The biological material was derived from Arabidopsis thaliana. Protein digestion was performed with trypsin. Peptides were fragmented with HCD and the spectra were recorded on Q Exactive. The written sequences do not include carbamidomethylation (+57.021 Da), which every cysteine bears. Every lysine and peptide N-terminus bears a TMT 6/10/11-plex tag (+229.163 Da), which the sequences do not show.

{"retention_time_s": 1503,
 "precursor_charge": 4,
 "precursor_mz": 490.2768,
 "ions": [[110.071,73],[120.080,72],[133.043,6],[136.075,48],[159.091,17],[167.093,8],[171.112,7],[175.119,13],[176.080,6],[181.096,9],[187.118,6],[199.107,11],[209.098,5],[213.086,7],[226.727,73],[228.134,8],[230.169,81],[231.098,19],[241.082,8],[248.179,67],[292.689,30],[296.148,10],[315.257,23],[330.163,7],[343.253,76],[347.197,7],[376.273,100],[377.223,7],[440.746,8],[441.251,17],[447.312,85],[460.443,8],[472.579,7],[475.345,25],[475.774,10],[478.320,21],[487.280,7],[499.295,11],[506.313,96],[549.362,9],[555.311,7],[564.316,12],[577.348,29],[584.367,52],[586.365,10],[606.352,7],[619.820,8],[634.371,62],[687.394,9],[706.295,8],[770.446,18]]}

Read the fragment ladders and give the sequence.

Precursor at m/z 490.2768 and 4+, hence neutral mass 1957.078 Da.

Start at 19.018 (water plus a proton) and follow the y series from the C-terminus:
y1 376.273: +357.255 = K(+229.16)
y2 447.312: +71.039 = A
y3 584.367: +137.055 = H
y4 770.446: +186.079 = W
What remains between the final y ion and the whole peptide (MH+)? 1187.64 = residues left unassigned

b series (read from the N-terminus; start 1.007, a proton):
b1 343.253: +342.246 = L/I with the terminal +229.16
b2 506.313: +163.060 = Y
b3 577.348: +71.035 = A
b4 634.371: +57.023 = G

From b 634.371, y 770.446 and the neutral mass: 554.28 = residues left unassigned

So far the sequence reads LYAG(554.28 Da)WHAK, with masses in place of the unread parts. Read L as L or I.

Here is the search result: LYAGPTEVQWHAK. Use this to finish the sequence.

PTEVQ weighs 554.270, for the gap of 554.28.
The peptide's calculated mass is 1957.083 Da.

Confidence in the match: very high, 99%
Ion assignments: y1+ 376.273, b2+ 506.313, y2+ 447.312, whole tag 230.169, b1+ 343.253, immonium H 110.071, b4+ 634.371, y3+ 584.367, immonium Y 136.075, y3++ 292.689, b3+ 577.348, a1+ 315.257, a2+ 478.320, TE internal 231.098, y4+ 770.446, immonium W 159.091, PT internal 199.107, y6++ 499.295, a3+ 549.362, PT-H2O internal 181.096, VQ internal 228.134, PT-CO internal 171.112, TEV internal 330.163, TE-H2O internal 213.086, HA internal 209.098